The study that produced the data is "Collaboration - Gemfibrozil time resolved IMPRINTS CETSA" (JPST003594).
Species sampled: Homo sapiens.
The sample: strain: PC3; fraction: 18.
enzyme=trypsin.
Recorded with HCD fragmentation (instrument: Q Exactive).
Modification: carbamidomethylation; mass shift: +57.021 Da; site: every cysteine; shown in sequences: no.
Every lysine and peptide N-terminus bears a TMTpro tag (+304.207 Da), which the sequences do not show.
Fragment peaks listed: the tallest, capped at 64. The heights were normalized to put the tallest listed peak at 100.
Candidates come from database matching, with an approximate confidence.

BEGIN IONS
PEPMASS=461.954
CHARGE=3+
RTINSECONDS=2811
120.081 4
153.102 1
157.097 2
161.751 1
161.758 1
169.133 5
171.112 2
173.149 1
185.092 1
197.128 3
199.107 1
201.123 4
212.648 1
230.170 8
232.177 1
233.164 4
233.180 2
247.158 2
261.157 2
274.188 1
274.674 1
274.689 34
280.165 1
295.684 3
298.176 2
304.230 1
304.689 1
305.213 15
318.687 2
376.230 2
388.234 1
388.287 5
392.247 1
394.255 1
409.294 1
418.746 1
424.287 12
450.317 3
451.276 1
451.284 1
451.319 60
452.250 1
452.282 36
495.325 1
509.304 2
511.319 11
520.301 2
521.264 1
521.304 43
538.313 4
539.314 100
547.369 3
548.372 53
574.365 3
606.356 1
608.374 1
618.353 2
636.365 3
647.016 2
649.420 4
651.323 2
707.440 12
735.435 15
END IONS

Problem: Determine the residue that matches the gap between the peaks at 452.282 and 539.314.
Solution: The distance between the peaks is 87.032, which fits the residue mass of serine (S), 87.032.

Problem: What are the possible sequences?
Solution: FSPVTPK
Confidence in the match: confident

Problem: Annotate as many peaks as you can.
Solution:
451.319,y(1)+
548.372,y(2)+
274.689,y(2)++
649.420,y(3)+
452.282,b(1)+
539.314,b(2)+
636.365,b(3)+
735.435,b(4)+
521.304,b(2)-H2O+
618.353,b(3)-H2O+
424.287,a(1)+
511.319,a(2)+
608.374,a(3)+
707.440,a(4)+
157.097,internal SP-CO
169.133,internal PV-CO
171.112,internal TP-CO
185.092,internal SP
197.128,internal PV
199.107,internal TP
201.123,internal VT
280.165,internal PVT-H2O
298.176,internal PVT
120.081,immonium F
305.213,cleaved tag

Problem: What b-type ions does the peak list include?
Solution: b1, b2, b3 and b4.

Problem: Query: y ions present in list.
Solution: y1, y2 and y3.

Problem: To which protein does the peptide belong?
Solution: Zyxin (ZYX, Q15942), residues 266 to 272.